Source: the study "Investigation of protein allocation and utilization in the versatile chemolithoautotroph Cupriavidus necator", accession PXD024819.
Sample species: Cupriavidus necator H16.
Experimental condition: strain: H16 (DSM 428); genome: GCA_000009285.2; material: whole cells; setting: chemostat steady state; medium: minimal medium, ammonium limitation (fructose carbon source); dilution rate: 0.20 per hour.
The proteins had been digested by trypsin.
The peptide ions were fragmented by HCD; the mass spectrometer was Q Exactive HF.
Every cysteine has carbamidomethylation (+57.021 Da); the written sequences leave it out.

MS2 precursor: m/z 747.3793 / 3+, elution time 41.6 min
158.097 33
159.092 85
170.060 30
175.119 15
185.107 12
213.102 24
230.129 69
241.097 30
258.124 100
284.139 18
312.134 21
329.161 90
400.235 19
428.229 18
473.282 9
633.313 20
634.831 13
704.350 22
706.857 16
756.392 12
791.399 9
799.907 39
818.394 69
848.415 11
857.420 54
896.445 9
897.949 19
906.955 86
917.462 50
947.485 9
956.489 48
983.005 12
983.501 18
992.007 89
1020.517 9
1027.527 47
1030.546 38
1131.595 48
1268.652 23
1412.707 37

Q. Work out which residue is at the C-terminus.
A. Arginine [R].

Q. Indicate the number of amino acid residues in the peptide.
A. Number of residues: 21.

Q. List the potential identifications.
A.
1. WAAVVDSVGSHTLVNACAQVR 99%

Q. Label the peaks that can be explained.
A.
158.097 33 unknown
159.092 85 Imm-W
170.060 30 unknown
175.119 15 y1
185.107 12 unknown
213.102 24 unknown
230.129 69 a2
241.097 30 unknown
258.124 100 b2
284.139 18 unknown
312.134 21 unknown
329.161 90 b3
400.235 19 a4
428.229 18 b4
473.282 9 y4
633.313 20 y5
634.831 13 y11++
704.350 22 y6
706.857 16 y13++
756.392 12 y14++
791.399 9 y15-NH3++
799.907 39 y15++
818.394 69 y7
848.415 11 y16-H2O++
857.420 54 y16++
896.445 9 unknown
897.949 19 y17-H2O++
906.955 86 y17++
917.462 50 y8
947.485 9 y18-H2O++
956.489 48 y18++
983.005 12 y19-H2O++
983.501 18 y19-NH3++
992.007 89 y19++
1020.517 9 unknown
1027.527 47 y20++
1030.546 38 y9
1131.595 48 y10
1268.652 23 y11
1412.707 37 y13